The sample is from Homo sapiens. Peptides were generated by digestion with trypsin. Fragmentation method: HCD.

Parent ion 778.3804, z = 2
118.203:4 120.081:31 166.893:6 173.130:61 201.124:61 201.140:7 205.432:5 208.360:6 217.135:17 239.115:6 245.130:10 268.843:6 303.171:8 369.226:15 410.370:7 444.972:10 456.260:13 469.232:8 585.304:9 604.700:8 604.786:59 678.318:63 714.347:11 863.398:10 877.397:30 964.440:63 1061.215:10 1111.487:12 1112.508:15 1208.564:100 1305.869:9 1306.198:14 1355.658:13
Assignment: TVFPFSYQ(+0.98)ESPPR
Match confidence: almost certain, 99%
Chemical formula: C73H102N16O22
Monoisotopic mass: 1554.7355 Da
Precursor error: +6.9 ppm
Matched intensity: 73%
What each peak is: y3 = 369.226; y4 = 456.260; y5 = 585.304; y6 = 714.347; y8 = 964.440; y10 = 1208.564; y10^2 = 604.786; y11^2 = 678.318; b2 = 201.124; a2 = 173.130; internal-FP-CO = 217.135; internal-FP = 245.130; imm. F = 120.081